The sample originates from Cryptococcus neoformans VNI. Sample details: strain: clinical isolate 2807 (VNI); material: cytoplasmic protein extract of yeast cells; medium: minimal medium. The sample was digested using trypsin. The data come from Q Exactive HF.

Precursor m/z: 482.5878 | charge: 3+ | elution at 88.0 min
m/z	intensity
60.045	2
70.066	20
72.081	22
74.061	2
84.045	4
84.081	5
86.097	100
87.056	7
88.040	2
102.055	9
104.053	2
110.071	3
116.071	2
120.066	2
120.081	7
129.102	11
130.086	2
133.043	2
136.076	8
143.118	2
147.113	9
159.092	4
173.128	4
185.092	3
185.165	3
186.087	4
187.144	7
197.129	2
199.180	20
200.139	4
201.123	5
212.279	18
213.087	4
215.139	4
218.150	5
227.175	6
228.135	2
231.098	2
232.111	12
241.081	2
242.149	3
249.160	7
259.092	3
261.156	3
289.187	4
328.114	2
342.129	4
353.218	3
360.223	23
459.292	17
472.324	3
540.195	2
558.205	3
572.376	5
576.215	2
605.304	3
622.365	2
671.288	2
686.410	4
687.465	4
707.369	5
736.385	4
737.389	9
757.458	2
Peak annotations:
- y1, 147.113
- y1++, 74.061
- y2, 218.150
- y3, 289.187
- y4, 360.223
- y5, 459.292
- y6, 572.376
- y8, 757.458
- b2, 231.098
- b5, 576.215
- y1-H2O, 129.102
- y1-NH3, 130.086
- y2-H2O, 200.139
- y2-NH3, 201.123
- b2-H2O, 213.087
- b3-H2O, 342.129
- b5-H2O, 558.205
- b6-H2O, 671.288
- a1, 102.055
- int(AN), 186.087
- int(NL), 228.135
- int(EE-H2O), 241.081
- int(VAA), 242.149
- int(EE), 259.092
- immonium S, 60.045
- immonium V, 72.081
- immonium E-H2O, 84.045
- immonium K-NH3, 84.081
- immonium L/I, 86.097
- immonium N, 87.056
Candidate: ETEESLANLVAAAK
Match probability: 0.99
Elemental formula: C61H104N16O24 | Monoisotopic mass: 1444.7409 Da | Matched intensity: 60% | Bond coverage: 9 of 13 | Species: Cryptococcus neoformans | Residues whose order the peaks leave open: E1-T2, E3-S5, A7-N8